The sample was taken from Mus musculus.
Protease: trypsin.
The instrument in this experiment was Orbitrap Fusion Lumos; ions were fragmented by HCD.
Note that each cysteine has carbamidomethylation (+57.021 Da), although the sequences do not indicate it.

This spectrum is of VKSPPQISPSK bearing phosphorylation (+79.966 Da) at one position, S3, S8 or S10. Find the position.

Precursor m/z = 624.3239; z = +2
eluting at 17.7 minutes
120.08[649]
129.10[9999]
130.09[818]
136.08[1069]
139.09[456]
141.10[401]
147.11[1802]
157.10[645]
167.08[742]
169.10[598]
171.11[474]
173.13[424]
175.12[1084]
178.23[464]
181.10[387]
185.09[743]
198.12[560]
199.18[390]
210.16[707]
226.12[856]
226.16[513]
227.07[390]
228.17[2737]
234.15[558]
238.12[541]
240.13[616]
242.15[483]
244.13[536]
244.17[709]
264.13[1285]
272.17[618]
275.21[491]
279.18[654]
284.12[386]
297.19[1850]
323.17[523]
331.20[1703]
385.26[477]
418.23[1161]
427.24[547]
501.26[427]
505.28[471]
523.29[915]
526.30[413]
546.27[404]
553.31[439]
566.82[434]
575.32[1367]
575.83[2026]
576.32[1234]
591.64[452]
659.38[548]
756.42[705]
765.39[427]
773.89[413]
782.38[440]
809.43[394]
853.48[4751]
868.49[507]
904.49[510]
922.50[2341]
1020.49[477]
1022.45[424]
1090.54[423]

Looking at y6 at 659.38, y7 at 756.42 and y8 at 853.48, the match is with S3, not with S8. Looking at y3 at 331.20, y7 at 756.42 and y8 at 853.48, the match is with S3, not with S10. It is on S3, making the peptide VKS(+79.97)PPQISPSK.

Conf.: 0.99
Ions assigned: 129.10 -> y1-18, 130.09 -> y1-17, 147.11 -> y1, 210.16 -> b2-18, 228.17 -> b2, 234.15 -> y2, 297.19 -> b3-98, 323.17 -> PPQ internal, 331.20 -> y3, 418.23 -> y4, 427.24 -> y8^2, 523.29 -> PPQIS internal, 659.38 -> y6, 756.42 -> y7, 853.48 -> y8, 922.50 -> y9-98, 1020.49 -> y9